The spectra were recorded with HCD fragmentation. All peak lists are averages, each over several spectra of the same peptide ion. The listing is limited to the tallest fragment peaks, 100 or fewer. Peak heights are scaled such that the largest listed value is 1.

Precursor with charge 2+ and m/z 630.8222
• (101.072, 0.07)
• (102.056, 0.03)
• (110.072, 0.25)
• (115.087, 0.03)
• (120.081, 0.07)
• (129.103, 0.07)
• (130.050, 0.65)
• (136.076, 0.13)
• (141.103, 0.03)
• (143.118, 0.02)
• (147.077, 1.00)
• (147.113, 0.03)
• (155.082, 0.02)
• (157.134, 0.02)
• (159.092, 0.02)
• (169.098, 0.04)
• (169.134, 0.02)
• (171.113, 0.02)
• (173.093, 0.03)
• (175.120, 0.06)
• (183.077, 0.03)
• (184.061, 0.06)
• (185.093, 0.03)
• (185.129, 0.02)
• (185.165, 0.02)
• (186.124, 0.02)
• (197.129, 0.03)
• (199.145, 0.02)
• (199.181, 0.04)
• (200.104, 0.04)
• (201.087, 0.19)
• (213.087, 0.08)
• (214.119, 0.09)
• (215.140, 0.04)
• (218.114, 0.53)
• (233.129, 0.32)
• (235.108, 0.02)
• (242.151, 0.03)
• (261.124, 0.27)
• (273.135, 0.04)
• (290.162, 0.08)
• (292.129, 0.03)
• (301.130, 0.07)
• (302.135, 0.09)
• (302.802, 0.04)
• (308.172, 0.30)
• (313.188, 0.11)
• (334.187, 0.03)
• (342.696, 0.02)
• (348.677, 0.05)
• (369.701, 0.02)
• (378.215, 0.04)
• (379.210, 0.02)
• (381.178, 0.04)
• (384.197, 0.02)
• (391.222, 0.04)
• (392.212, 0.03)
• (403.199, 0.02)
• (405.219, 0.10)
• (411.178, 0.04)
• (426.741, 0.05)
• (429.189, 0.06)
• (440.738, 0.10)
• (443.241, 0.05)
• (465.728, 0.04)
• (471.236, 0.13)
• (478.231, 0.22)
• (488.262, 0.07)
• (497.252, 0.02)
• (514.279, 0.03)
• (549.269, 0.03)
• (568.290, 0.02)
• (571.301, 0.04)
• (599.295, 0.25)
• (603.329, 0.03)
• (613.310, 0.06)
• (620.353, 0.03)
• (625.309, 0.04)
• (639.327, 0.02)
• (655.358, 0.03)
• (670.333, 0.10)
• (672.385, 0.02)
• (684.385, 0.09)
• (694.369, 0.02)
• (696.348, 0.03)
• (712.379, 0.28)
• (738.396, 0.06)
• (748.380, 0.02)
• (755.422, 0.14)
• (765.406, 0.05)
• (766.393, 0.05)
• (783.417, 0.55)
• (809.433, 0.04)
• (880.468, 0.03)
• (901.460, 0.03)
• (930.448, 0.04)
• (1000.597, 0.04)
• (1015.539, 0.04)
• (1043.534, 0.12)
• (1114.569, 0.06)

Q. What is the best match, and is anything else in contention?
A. GLHYQLAPYAQ (confidence 0.99)

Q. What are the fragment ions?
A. 147.08: y1, 130.05: y1-NH3, 783.42: b7, 218.11: y2, 233.13: int PY-CO, 308.17: b3, 712.38: b6, 261.12: int PY, 599.30: b5, 110.07: imm. H, 478.23: y4, 201.09: y2-NH3, 755.42: a7, 471.24: b4, 136.08: imm. Y, 1043.53: b9, 313.19: int QLA, 405.22: int YQL, 440.74: b8^2, 684.39: a6, 290.16: b3-H2O, 301.13: int HY, 101.07: imm. Q, 429.19: int HYQ, 1114.57: b10, 765.41: b7-H2O, 443.24: a4, 766.39: b7-NH3, 381.18: y3, 571.30: a5, 1015.54: a9, 169.10: int AP, 273.14: int HY-CO, 200.10: y2-H2O, 292.13: int YQ, 880.47: b8, 242.15: int QL, 392.21: b7^2, 549.27: y5, 141.10: int AP-CO, 694.37: b6-H2O, 403.20: int APYA, 235.11: int YA, 171.11: b2, 185.13: int LA, 143.12: a2, 157.13: int LA-CO